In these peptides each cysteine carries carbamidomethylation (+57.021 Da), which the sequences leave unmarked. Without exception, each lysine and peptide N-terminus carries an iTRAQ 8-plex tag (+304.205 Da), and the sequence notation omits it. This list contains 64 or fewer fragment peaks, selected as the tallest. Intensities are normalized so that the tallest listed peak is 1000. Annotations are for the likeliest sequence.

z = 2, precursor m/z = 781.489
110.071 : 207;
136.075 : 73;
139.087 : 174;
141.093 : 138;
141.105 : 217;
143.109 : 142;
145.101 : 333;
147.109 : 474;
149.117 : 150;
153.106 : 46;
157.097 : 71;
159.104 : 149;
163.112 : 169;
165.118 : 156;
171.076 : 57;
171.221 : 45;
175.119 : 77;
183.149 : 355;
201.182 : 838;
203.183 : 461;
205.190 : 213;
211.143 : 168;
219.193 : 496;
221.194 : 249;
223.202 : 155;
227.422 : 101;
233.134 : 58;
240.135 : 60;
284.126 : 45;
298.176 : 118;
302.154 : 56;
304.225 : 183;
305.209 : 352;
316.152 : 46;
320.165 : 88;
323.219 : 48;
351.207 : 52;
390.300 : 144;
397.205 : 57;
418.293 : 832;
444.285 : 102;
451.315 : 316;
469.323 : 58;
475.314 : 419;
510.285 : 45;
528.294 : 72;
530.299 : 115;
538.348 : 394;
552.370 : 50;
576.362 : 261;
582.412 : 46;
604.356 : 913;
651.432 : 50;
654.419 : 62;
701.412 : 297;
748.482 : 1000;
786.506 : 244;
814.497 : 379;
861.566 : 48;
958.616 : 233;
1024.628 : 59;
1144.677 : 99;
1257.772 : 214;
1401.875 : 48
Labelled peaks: 748.482 = y4; 604.356 = b3; 418.293 = b1; 475.314 = b2; 538.348 = y2; 814.497 = b5; 183.149 = internal PI-28; 305.209 = tag ion; 451.315 = y1; 701.412 = b4; 576.362 = a3; 958.616 = y6; 211.143 = internal PI; 390.300 = a1; 298.176 = internal PIS; 1144.677 = y8; 1024.628 = b7; 397.205 = internal GEPI; 651.432 = y3; 861.566 = y5
Ranking:
1. LGEPIPISK (high, 99%)
Mods: only the fixed ones; Elemental formula: C58[13C]14H124N16[15N]2O19; Cleavages seen: 8 of 8; Observed mass: 1560.963 Da; Order taken from the database: none

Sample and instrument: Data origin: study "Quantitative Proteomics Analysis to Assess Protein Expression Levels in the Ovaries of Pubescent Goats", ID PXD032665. The analysed material came from Capra hircus. Sample details: strain: Anhui white goat; material: ovary; itraq mix: prepubertal and pubertal ovaries. The proteins underwent trypsin digestion. Acquisition instrument: Q Exactive HF.